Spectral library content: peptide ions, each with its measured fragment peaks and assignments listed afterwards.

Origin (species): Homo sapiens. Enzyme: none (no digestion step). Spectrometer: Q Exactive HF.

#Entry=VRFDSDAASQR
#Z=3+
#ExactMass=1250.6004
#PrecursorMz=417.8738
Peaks
115.0870,20 "AA-CO internal";
120.0812,41 "imm. F";
129.1027,43;
134.0816,14;
143.0819,11 "AA internal";
158.0929,11 "y_1-NH3+";
159.0768,25 "AS internal";
175.1197,85 "y_1+";
178.1531,18;
187.0719,11 "DA internal";
203.0670,15 "DS internal";
216.0987,27 "SQ internal";
231.1277,16 "y_4++";
239.1510,78 "b_2-NH3+";
256.1776,40 "b_2+";
257.6411,12 "y_5-H2O++";
261.1561,11;
263.1035,25 "FD internal";
269.1253,16;
286.1520,42 "y_2-NH3+";
303.1786,76 "y_2+";
355.1737,14;
356.1577,11;
390.2110,655 "y_3+";
400.1954,17;
403.2468,19 "b_3+";
443.2375,63 "y_4-H2O+";
444.2219,23 "y_4-NH3+";
446.2890,12;
461.2483,540 "y_4+";
465.1629,16 "FDSD internal";
514.2751,21 "y_5-H2O+";
518.2739,234 "b_4+";
532.2855,218 "y_5+";
544.2896,28;
577.3116,49 "a_5+";
587.2957,86 "b_5-H2O+";
605.3063,146 "b_5+";
621.2649,37;
622.3323,14;
630.3373,13;
631.3211,14;
647.3130,41 "y_6+";
648.3489,67;
702.3234,67 "b_6-H2O+";
720.3337,1000 "b_6+";
727.3542,37;
745.3635,146;
763.3759,35 "a_7+";
771.3812,21;
773.3607,35 "b_7-H2O+";
791.3712,287 "b_7+";
816.4026,31;
834.4126,19 "a_8+";
844.3970,11 "b_8-H2O+";
862.4080,28 "b_8+";
926.5565,16;
1152.5430,15 "y_10+";
1252.7644,77
Match confidence: confident

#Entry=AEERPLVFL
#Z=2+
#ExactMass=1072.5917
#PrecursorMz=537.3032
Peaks
110.0717,11;
120.0812,302 "imm. F";
129.1026,66;
132.1024,83 "y_1+";
136.0762,16;
173.0927,22 "a_2+";
178.1515,10;
201.0877,17 "b_2+";
211.1449,10 "PL internal";
219.1500,13 "VF-CO internal";
233.1656,17;
247.1449,16 "VF internal";
279.1714,261 "y_2+";
486.2324,38 "b_4+";
595.3585,33;
668.3753,44 "a_6+";
696.3702,188 "b_6+";
732.3704,12;
742.4270,13;
744.4795,17 "y_6+";
767.4440,272 "a_7+";
795.4388,1000 "b_7+";
843.4387,21;
873.5221,77 "y_7+";
914.5128,127 "a_8+";
942.5073,375 "b_8+"
Match confidence: confident

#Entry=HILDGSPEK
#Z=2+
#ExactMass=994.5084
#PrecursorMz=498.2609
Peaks
110.0716,139 "imm. H";
115.0869,44;
120.0811,38;
129.1026,870 "y_1-H2O+";
130.0866,42 "y_1-NH3+";
136.0760,30;
141.1026,28;
147.1132,62 "y_1+";
155.1183,26;
169.0977,24;
178.1514,46;
197.1289,22;
200.1399,37;
223.1561,237 "a_2+";
226.1556,100;
227.1034,26;
240.1350,37 "b_4++";
251.1509,200 "b_2+";
257.1979,62;
258.1455,36 "y_2-H2O+";
342.7126,20;
346.2247,25 "b_3-H2O+";
355.1988,22 "y_3-H2O+";
371.2403,43;
373.2095,123 "y_3+";
448.2765,31;
477.3065,92;
480.2856,44;
489.0631,60;
489.2629,96 "precursor-H2O++";
489.4641,89;
489.6642,53;
494.6711,34;
494.8721,32;
500.6312,32;
513.9780,59;
517.2632,105 "y_5+";
522.9080,79;
523.1091,42;
568.0819,26;
605.3062,46 "b_6-H2O+";
614.3629,29;
615.6904,22;
623.3170,107 "b_6+";
632.2913,53 "y_6+";
639.1281,21;
703.3959,20;
708.7343,27;
727.3651,29 "y_7-H2O+";
745.3755,557 "y_7+";
748.3601,29;
756.1238,22;
849.4122,85 "b_8+";
858.4599,229 "y_8+";
957.5174,47;
995.4775,72;
995.5192,1000 "precursor+";
995.9379,86;
1026.6165,79;
1126.6421,57;
1190.6925,83;
1198.6171,52;
1198.7018,114;
1305.2590,97
Match confidence: confident

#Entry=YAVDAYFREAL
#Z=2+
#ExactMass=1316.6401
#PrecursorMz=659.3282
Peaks
110.0717,29;
120.0811,90 "imm. F";
129.1026,158;
132.1024,56 "y_1+";
136.0763,302 "imm. Y";
178.1532,80;
187.1447,372;
207.1136,289 "a_2+";
215.1034,48 "VD internal";
215.1399,334;
227.1761,68;
229.1191,33;
231.0984,55;
235.1085,514 "b_2+";
245.1868,51;
286.1407,61 "AVD internal";
328.2242,52;
334.1774,57 "b_3+";
340.2606,37;
350.1360,32 "DAY internal";
357.1780,34 "AVDA internal";
421.1736,36;
427.2931,28;
429.2341,45;
438.7464,167;
443.2520,76;
449.2046,55 "b_4+";
469.2420,51;
488.2846,70 "y_4+";
520.2419,45 "b_5+";
523.7819,40;
536.3461,37;
537.7787,37;
580.3237,38;
584.2698,33;
594.3215,28;
619.9210,29;
632.3059,62;
635.3533,245 "y_5+";
745.3911,114;
747.3345,42;
758.8508,31;
760.9169,29;
783.3928,32;
798.4174,380 "y_6+";
853.3856,33;
860.4178,158;
869.4545,410 "y_7+";
876.4857,481;
911.4865,59;
949.3987,40;
952.4563,76;
973.5017,128;
984.4816,1000 "y_8+";
991.5126,251;
1056.5394,32;
1074.5493,280;
1083.5499,805 "y_9+";
1104.5967,331;
1115.5181,48 "b_9+";
1154.5874,243 "y_10+";
1186.5580,41 "b_10+";
1187.6340,114;
1973.9437,37
Match confidence: confident